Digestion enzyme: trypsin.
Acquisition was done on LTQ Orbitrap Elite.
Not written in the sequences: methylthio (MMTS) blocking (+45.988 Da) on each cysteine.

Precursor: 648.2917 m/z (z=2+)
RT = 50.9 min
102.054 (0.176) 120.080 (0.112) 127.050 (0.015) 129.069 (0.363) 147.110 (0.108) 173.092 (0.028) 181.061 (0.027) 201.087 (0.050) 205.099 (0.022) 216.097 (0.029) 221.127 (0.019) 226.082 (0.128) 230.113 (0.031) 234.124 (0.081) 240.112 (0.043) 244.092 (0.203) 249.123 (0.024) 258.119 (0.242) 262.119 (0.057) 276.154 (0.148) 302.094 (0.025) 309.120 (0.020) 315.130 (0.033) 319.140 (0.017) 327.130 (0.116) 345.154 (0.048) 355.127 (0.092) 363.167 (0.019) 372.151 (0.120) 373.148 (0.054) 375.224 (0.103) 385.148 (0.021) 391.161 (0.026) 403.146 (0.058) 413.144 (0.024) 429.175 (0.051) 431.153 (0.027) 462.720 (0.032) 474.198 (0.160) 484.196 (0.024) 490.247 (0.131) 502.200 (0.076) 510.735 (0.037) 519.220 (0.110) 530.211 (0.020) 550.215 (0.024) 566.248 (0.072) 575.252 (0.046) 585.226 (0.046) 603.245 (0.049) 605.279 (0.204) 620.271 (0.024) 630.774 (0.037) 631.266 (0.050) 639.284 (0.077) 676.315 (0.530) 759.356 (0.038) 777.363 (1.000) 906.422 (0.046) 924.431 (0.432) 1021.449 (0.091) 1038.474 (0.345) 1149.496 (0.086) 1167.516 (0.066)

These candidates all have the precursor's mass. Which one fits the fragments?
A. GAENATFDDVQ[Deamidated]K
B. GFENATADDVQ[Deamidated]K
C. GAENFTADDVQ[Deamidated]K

C
Tally of matched b and y ions: 10 for A, 10 for B and 14 for C.

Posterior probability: 0.99
Identified fragments:
imm. E: 102.054
imm. F: 120.080
y1: 147.110
TA internal: 173.092
AE internal: 201.087
EN-CO internal: 216.097
FT-CO internal: 221.127
EN-H2O internal: 226.082
a3: 230.113
NF-CO internal: 234.124
EN internal: 244.092
FT internal: 249.123
NF internal: 262.119
y2: 276.154
AEN internal: 315.130
NFT-H2O internal: 345.154
b4-NH3: 355.127
NFT internal: 363.167
b4: 372.151
ENF-H2O internal: 373.148
y3: 375.224
ENF internal: 391.161
TADD internal: 403.146
y8²⁺: 462.720
y4: 490.247
y9-H2O²⁺: 510.735
b5: 519.220
y10-H2O²⁺: 575.252
b6-NH3: 603.245
y5: 605.279
b6: 620.271
prec-H2O²⁺: 639.284
y6: 676.315
y7-H2O: 759.356
y7: 777.363
y8-H2O: 906.422
y8: 924.431
y9-NH3: 1021.449
y9: 1038.474
y10-H2O: 1149.496
y10: 1167.516